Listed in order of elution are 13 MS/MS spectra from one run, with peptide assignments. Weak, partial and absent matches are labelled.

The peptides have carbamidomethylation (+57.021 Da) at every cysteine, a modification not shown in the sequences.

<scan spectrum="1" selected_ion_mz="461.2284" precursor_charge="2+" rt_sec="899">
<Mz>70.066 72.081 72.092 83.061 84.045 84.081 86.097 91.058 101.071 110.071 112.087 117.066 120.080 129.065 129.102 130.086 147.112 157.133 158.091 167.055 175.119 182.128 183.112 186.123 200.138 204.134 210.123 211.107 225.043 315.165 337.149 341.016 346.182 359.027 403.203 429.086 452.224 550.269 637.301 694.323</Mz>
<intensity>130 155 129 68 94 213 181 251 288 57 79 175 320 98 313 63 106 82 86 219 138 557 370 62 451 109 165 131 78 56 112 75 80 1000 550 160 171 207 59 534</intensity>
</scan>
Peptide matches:
1. QVGSFGGGGR - near certain, 99%
PTMs: none | Elemental formula: C38H60N14O13 | Error: -4.5 ppm | Precursor neutral mass: 920.442 Da | Stretches of unproven order: Q1-V2
Explained peaks:
403.203  y5
694.323  y8
200.138  a2
120.080  F immonium
101.071  a1
550.269  y6
452.224  p-H2O++
210.123  b2-H2O
72.081  V immonium
175.119  y1
211.107  b2-NH3
84.045  Q-NH3 immonium
158.091  y1-NH3
346.182  y4
112.087  R-NH3 immonium
637.301  y7

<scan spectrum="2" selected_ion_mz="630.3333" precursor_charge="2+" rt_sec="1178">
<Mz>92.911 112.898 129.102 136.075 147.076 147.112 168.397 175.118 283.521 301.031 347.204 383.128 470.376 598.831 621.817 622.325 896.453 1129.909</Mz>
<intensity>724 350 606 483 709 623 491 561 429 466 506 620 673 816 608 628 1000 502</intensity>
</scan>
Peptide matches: no reliable match
Precursor neutral mass: 1258.652 Da

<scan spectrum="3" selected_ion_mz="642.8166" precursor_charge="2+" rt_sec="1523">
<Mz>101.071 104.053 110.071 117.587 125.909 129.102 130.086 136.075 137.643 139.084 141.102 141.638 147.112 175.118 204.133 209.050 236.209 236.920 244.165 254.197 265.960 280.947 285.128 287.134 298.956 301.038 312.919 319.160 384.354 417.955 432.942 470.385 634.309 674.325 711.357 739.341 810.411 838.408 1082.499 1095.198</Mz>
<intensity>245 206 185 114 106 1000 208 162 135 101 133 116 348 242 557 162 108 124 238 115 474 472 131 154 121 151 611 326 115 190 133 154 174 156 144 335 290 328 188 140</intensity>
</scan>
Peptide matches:
1. RYSFNAVQDGK - very likely, 90%
PTMs: none | Elemental formula: C56H85N17O18 | Error: -5.6 ppm | Precursor neutral mass: 1283.619 Da | Stretches of unproven order: R1-Q8
Explained peaks:
129.102  y1-H2O
204.133  y2
147.112  y1
319.160  y3
101.071  Q immonium
130.086  y1-NH3
634.309  p-NH3++
136.075  Y immonium

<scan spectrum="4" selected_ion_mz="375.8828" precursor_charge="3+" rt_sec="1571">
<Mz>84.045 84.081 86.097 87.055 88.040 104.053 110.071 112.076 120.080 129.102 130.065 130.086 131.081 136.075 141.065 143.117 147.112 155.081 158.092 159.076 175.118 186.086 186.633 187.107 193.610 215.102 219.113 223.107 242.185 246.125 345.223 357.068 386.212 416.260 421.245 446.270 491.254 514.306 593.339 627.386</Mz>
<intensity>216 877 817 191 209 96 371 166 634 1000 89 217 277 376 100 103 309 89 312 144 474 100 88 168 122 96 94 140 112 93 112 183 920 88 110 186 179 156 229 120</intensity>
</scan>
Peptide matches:
1. NAVDVLKPGGR - near certain, 99%
PTMs: none | Elemental formula: C48H84N16O15 | Error: -3.2 ppm | Precursor neutral mass: 1124.627 Da | Stretches of unproven order: N1-A2, D4-V5, P8-G10
Explained peaks:
386.212  y4
84.081  K-NH3 immonium
86.097  L/I immonium
175.118  y1
158.092  a2
88.040  D immonium
87.055  a1
514.306  y5
193.610  y4++
627.386  y6
421.245  y8++
186.086  b2

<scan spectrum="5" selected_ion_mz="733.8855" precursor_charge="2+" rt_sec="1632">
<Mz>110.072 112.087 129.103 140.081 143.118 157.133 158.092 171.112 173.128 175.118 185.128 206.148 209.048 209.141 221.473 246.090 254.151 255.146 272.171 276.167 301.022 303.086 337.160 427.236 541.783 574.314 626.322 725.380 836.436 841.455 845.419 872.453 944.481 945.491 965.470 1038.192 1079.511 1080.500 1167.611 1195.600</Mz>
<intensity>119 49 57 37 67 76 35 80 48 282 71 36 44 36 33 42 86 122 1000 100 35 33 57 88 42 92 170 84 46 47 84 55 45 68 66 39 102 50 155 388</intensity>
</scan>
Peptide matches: no reliable match
Precursor neutral mass: 1465.756 Da

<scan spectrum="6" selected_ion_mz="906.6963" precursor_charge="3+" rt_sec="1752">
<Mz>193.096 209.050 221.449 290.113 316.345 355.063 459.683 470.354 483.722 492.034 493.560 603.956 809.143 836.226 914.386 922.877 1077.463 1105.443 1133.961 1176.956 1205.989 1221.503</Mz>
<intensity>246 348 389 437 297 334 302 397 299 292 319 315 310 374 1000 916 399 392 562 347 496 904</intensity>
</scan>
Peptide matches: unassigned
Precursor neutral mass: 2717.067 Da

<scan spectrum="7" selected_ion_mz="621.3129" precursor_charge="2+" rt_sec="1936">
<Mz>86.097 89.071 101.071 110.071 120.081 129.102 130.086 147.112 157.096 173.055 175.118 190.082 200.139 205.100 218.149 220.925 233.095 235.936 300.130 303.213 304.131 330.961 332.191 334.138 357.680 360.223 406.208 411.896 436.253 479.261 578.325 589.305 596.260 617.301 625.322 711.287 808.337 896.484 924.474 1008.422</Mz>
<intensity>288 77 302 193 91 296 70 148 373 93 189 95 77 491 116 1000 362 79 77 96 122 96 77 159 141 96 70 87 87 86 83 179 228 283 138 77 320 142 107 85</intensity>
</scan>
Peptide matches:
1. YREPAPPLQNG - likely, 70%
2. another sequence or form - long shot, 30%
Precursor neutral mass: 1240.611 Da
Explained peaks:
101.071  Q immonium
86.097  L/I immonium
617.301  b5
589.305  a5
357.680  b6++
625.322  y6
190.082  y2
173.055  y2-NH3
300.130  y3-H2O
406.208  b7++

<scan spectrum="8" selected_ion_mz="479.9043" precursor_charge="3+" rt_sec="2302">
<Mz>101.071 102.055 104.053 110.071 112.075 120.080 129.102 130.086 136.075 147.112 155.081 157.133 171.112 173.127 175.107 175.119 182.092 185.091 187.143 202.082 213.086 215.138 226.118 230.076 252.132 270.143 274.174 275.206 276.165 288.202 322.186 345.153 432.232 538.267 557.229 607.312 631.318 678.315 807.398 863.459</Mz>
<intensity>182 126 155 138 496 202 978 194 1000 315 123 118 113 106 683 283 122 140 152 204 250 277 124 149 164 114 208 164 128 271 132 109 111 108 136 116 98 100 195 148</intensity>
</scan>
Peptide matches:
1. QAYPDPTQFDKK - very likely, 90%
PTMs: none | Elemental formula: C65H96N16O21 | Error: -1.8 ppm | Precursor neutral mass: 1436.691 Da | Stretches of unproven order: Q1-Y3, P4-D5, P6-D10
Explained peaks:
136.075  Y immonium
129.102  y1-H2O
147.112  y1
120.080  F immonium
130.086  y1-NH3
101.071  a1
275.206  y2
863.459  y7
557.229  b5-H2O
182.092  b2-H2O
432.232  y7++
345.153  b3-H2O
538.267  y9++

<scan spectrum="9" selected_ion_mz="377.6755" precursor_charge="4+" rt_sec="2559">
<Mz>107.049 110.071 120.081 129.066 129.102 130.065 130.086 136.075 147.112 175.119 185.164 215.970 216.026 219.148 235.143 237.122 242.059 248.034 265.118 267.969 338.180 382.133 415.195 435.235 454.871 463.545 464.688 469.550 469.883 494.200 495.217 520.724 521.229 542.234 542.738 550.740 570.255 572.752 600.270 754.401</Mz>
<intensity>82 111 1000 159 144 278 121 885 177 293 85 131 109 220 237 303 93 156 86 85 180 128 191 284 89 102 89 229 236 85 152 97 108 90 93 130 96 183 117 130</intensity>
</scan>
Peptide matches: unassigned
Precursor neutral mass: 1506.673 Da

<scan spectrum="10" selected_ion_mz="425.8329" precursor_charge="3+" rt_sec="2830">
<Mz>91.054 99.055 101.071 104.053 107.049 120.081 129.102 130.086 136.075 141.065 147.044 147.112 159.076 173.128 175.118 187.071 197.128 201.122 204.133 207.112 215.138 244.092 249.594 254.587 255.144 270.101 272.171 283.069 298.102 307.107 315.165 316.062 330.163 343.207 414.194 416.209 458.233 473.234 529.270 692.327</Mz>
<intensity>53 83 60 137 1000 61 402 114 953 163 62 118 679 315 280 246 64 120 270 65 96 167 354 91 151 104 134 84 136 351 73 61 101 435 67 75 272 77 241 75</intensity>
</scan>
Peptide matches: unidentified
Precursor neutral mass: 1274.477 Da

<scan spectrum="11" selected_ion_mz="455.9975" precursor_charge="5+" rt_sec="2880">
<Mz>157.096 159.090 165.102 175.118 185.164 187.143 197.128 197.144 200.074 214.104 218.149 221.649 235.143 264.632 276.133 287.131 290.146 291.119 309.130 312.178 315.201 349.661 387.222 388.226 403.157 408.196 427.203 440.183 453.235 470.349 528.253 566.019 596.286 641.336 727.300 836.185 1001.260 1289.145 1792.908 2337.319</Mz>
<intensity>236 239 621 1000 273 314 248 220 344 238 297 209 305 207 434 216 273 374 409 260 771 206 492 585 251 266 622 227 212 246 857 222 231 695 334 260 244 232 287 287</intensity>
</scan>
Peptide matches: not identified
Precursor neutral mass: 2274.951 Da

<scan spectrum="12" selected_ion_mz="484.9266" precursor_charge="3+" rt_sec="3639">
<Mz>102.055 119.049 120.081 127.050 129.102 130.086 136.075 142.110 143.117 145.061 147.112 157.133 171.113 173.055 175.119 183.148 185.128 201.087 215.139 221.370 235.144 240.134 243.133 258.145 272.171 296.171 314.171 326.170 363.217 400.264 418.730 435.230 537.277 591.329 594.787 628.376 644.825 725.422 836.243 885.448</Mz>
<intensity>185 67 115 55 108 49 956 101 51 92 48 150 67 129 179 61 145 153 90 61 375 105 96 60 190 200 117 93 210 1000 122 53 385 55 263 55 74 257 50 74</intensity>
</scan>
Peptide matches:
1. DGLEALEPLDPRK - very likely, 90%
PTMs: none | Elemental formula: C63H105N17O22 | Error: -2.8 ppm | Precursor neutral mass: 1451.758 Da | Stretches of unproven order: D1-G2, L3-E7, L9-D10, P11-R12
Explained peaks:
400.264  y3
725.422  y6
363.217  y6++
102.055  E immonium
173.055  b2
418.730  y7-H2O++
314.171  internal-LEA
129.102  y1-H2O
326.170  internal-PLD
145.061  a2
644.825  b12-H2O++
258.145  a3
628.376  y5
130.086  y1-NH3
147.112  y1

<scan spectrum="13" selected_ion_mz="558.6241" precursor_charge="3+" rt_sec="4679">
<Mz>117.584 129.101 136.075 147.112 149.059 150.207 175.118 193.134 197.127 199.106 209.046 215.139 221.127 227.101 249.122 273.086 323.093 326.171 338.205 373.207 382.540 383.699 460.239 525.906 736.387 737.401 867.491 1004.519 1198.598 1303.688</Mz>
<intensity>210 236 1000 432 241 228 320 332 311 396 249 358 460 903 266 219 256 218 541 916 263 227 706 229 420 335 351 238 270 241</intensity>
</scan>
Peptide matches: no confident match
Precursor neutral mass: 1672.850 Da

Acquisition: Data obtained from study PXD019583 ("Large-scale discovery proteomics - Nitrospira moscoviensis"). The sample was taken from Nitrospira moscoviensis. Conditions of this sample: run type: fraction series; strain: M-1; genome: NZ_CP011801.1; material: cells; medium: NOB mineral salts medium with nitrite; setting: membrane bioreactor, steady state; extract: soluble protein fraction, high pH reversed-phase fractionated; fraction: high pH fraction 3. Digest: trypsin. Instrument | Q Exactive.